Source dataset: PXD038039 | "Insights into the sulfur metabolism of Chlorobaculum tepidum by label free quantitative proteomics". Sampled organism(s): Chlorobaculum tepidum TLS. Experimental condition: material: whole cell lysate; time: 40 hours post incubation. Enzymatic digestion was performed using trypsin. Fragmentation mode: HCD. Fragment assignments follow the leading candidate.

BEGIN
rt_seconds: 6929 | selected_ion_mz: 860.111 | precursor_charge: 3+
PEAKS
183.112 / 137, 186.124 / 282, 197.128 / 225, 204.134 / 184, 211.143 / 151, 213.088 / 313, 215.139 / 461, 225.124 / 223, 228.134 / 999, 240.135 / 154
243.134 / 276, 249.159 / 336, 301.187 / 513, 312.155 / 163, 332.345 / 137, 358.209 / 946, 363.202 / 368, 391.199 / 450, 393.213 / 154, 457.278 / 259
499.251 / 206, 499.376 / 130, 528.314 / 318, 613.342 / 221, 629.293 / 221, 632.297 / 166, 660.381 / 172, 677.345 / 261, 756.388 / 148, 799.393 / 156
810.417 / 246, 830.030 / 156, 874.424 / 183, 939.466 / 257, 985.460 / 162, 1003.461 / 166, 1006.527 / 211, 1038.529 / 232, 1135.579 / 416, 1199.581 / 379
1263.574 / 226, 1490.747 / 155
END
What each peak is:
204.134 → y2
301.187 → y3
358.209 → y4
457.278 → y5
528.314 → y6
228.134 → b3
391.199 → b4
874.424 → b9
186.124 → y2-18
799.393 → b8-18
363.202 → a4
499.251 → int. PDTGK
Best match: GGLYIPDTGKEKPM[Oxidation]YGEVVAVGPGK, fairly confident, 90%
Mods: oxidation on M14
Calculated mass: 2577.3149 Da
Explained intensity: 42%
Cleavages seen: 8 of 24
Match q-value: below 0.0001
From protein: Co-chaperonin GroES (groES, Q8KF03)